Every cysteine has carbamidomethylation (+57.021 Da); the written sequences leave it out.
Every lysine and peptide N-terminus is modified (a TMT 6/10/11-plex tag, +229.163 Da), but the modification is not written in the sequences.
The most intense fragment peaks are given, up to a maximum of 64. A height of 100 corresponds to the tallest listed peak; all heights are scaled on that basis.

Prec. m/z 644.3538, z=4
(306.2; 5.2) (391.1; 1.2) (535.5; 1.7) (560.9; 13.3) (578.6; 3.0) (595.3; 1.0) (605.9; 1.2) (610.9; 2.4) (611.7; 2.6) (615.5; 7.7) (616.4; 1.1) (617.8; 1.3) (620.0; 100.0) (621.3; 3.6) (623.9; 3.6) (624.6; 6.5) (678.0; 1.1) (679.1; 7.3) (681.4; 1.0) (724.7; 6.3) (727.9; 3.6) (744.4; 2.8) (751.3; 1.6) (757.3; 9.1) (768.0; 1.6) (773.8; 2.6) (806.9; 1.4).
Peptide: AAYLKDGS[+79.9663]KEPIVEMR
Certainty: fairly high
Formula: C103[13C]12H192N24[15N]3O34PS | Calculated monoisotopic mass: 2573.3897 Da | Mass error: -1.4 ppm | Intensity explained: 79% | Bonds covered: 3 of 15 | Protein match: Neural cell adhesion molecule 2 (Ncam2, O35136) | Protein positions: 758-773 | Taxon: Mus musculus | Stretches of unproven order: A1-D6, G7-E10, P11-E14, M15-R16
Ions assigned: y2 at 306.2, y6 at 744.4, y10++ at 727.9, b6++ at 560.9, b14+++ at 757.3, y10-H3PO4++ at 679.1, b8-H3PO4++ at 623.9, b10-H3PO4+++ at 578.6, b14-H3PO4+++ at 724.7, precursor-H3PO4++++ at 620.0

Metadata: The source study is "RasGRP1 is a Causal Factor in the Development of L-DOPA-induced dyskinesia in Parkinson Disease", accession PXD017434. Sample organism: Mus musculus. Conditions of this sample: material: striatum; treatment: L-DOPA; extract: phosphopeptide enrichment (Fe-NTA). Enzyme: trypsin. The measurements used Orbitrap Fusion as the mass spectrometer and CID for fragmentation. Expect fragment mass errors of up to 0.5 m/z.